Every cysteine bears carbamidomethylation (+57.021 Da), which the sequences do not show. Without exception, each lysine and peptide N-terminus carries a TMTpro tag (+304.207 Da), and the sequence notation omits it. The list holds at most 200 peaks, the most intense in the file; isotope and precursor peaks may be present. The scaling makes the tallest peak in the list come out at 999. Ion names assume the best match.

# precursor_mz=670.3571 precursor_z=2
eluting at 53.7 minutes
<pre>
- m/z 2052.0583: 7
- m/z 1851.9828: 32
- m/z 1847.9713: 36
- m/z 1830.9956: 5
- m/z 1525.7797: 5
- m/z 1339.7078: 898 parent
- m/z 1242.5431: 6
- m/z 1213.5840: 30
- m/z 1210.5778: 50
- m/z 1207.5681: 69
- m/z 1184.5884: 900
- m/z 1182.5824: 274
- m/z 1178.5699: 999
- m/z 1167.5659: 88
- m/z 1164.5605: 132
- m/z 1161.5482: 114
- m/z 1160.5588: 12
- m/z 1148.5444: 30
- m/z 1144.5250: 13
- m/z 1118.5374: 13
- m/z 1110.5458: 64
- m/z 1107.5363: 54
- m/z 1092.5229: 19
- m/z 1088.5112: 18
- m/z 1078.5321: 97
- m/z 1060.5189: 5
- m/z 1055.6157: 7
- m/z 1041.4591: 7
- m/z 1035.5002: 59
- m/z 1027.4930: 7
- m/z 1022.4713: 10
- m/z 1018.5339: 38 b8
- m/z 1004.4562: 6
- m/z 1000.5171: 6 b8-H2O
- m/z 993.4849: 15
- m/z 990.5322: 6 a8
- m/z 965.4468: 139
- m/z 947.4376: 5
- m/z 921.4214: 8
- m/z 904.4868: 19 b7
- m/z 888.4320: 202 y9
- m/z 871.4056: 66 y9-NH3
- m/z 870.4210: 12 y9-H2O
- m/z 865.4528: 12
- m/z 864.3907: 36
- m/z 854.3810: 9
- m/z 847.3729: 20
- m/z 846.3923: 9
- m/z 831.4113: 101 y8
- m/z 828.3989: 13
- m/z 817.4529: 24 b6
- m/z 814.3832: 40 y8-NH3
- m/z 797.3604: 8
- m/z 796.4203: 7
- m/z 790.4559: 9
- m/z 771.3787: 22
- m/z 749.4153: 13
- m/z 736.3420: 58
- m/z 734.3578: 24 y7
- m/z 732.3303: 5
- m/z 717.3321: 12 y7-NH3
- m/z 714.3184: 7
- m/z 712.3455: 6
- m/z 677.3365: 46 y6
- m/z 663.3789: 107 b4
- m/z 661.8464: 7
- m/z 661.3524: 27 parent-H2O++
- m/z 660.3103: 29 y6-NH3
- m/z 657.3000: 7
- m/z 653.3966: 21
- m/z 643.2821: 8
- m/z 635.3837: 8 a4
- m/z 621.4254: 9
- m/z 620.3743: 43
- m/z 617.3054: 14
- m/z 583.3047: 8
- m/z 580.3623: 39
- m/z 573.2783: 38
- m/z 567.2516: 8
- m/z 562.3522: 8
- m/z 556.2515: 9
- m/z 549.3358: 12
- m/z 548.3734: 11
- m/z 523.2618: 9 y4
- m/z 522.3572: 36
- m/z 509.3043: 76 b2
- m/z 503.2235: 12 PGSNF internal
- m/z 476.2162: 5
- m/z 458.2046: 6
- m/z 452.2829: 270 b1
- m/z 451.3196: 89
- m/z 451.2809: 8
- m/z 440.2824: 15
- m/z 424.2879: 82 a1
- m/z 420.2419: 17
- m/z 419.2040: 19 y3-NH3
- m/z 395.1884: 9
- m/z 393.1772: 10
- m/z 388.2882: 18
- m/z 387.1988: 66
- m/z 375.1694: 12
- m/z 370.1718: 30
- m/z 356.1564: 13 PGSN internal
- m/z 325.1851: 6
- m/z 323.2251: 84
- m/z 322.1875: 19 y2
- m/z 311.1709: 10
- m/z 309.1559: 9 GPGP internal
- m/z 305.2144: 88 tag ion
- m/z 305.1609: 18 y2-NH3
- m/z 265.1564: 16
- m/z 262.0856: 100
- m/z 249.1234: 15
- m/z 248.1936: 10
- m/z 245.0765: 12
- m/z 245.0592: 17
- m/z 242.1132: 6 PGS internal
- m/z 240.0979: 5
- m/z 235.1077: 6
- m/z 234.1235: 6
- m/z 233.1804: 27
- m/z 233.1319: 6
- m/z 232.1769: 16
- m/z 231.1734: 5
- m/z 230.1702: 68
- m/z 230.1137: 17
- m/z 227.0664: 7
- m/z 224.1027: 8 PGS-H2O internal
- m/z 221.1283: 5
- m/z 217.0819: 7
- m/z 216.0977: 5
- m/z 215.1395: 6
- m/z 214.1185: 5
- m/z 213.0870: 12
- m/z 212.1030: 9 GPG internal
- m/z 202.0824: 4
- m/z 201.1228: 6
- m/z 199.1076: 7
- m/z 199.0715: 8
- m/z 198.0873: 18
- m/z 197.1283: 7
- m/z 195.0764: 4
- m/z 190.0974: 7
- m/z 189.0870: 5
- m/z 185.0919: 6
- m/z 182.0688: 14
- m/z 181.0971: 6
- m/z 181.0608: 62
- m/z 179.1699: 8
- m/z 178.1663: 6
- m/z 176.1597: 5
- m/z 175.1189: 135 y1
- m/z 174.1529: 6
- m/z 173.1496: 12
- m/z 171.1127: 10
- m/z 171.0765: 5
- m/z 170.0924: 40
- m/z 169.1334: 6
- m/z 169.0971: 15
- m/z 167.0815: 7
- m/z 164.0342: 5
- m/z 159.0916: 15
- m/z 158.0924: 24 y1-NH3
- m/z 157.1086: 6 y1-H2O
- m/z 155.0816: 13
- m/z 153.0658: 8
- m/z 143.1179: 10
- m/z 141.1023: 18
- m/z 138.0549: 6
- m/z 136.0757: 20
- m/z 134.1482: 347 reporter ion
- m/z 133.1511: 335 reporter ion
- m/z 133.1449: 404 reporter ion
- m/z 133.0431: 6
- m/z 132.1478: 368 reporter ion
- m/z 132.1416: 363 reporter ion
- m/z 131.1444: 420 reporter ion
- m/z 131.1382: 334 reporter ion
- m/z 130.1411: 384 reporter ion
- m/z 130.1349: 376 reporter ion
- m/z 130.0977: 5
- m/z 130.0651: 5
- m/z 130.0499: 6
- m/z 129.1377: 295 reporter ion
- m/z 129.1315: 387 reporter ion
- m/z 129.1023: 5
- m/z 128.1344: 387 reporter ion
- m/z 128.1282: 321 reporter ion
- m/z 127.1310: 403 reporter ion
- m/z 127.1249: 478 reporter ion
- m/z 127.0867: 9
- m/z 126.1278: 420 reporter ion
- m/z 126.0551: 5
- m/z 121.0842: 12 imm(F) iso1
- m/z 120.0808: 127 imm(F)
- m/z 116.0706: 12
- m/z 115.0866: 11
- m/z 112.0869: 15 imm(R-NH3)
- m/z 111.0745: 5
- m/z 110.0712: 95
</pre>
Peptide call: FGPGPGSNFR (secure, 99%)
Formula: C55[13C]7H91N15[15N]2O16
Calculated monoisotopic mass: 1338.7005 Da
Precursor error: -0.7 ppm
Explained intensity: 63%
Source protein: Heterogeneous nuclear ribonucleoproteins A2/B1 (Hnrnpa2b1, A7VJC2)
Location: 219-228
Species: Rattus norvegicus
Measured neutral mass: 1338.700 Da
Termini: one end was not made by the enzyme
Residues the ladder does not order: P5-G6

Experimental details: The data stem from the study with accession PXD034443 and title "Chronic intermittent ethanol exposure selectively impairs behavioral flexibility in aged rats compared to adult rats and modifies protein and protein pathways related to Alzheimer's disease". Sample: Rattus norvegicus. Experimental condition: material: hippocampus; time: young adult (8 weeks old at start); tmt mix: ethanol gavage and water gavage rats; fraction: 10. The sample was digested using trypsin. The mass spectrometer used for acquisition was Q Exactive HF.